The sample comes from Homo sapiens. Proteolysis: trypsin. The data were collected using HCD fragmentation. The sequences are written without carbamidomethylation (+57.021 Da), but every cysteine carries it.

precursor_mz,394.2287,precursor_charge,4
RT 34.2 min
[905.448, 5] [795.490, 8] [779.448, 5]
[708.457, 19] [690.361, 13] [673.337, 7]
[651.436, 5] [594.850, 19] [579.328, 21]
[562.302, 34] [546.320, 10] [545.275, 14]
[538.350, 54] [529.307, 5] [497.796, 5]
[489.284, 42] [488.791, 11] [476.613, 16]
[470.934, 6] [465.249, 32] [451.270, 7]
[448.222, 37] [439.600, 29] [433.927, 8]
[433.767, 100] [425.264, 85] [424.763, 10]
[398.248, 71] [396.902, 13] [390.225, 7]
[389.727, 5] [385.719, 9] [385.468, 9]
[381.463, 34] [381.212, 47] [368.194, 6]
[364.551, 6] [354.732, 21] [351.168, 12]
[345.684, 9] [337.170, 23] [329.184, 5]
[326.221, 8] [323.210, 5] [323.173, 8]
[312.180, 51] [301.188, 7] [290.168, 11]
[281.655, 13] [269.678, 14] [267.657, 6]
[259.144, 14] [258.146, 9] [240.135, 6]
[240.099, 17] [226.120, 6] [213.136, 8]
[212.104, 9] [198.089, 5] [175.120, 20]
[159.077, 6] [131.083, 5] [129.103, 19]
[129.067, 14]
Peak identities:
ion	m/z
y1 +R	175.12
y2 +H	312.18
y3 +L	425.26
y3++	213.14
y4 +L	538.35
y4++	269.68
y5 +L	651.44
y5++	326.22
y6 +G	708.46
y6++	354.73
y7 +S	795.49
y7++	398.25
y8++ +A	433.77
y9++ +Q	497.80
y10++ +P	546.32
y10+++	364.55
y11++ +P	594.85
y11+++	396.90
y12+++ +K	439.60
y8-H2O++	424.76
y9-H2O++	488.79
y9-NH3++	489.28
b2-H2O	240.10
b3-H2O	368.19
b4-H2O	465.25
b5-H2O	562.30
b5-H2O++	281.66
b6-H2O	690.36
b6-H2O++	345.68
b9-H2O	905.45
p-H2O++++	389.73
int AS-CO	131.08
int AS	159.08
int PQ	226.12
int SGL-H2O	240.14
int SGL	258.15
int PPQ	323.17
int KPP	323.21
int ASGL	329.18
int QKPP	451.27
Call: EQKPPQASGLLLHR [99%]
Chemical formula: C69H116N22O20
Protein: NUAK family SNF1-like kinase 2 (NUAK2, Q9H093)
Residues the ladder does not order: E1-Q2